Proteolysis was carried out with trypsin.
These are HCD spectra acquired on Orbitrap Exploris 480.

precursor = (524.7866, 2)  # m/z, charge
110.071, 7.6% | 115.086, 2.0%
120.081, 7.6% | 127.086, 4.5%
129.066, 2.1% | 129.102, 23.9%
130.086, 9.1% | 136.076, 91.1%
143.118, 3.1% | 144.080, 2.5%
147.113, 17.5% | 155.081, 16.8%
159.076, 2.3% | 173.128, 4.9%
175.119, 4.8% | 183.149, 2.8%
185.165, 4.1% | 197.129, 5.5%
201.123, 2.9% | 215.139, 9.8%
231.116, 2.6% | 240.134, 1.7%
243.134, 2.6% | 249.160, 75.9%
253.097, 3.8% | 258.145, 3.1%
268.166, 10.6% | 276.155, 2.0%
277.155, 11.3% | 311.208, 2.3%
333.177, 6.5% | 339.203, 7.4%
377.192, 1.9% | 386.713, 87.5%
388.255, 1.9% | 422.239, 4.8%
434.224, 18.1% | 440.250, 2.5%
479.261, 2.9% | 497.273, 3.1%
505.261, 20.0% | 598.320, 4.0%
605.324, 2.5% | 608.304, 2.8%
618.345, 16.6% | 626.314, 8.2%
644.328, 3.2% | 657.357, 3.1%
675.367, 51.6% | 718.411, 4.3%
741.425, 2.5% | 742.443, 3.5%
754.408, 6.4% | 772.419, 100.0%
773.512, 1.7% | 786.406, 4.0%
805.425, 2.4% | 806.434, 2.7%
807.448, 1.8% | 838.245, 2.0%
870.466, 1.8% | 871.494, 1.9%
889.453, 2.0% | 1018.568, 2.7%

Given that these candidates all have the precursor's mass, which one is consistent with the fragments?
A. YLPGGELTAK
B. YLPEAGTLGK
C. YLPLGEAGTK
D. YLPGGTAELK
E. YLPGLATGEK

(E)
Number of matched b and y ions: 6 for A, 5 for B, 6 for C, 6 for D and 10 for E.

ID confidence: 99%
Matched peaks: 127.086 int. PG-CO, 129.102 y1-H2O, 130.086 y1-NH3, 136.076 immonium Y, 147.113 y1, 155.081 int. PG, 159.076 int. TG, 249.160 a2, 258.145 y2-H2O, 268.166 int. LPG, 276.155 y2, 277.155 b2, 333.177 y3, 339.203 int. PGLA, 386.713 y8(2+), 434.224 y4, 440.250 int. PGLAT, 497.273 int. PGLATG, 505.261 y5, 618.345 y6, 657.357 y7-H2O, 675.367 y7, 754.408 y8-H2O, 772.419 y8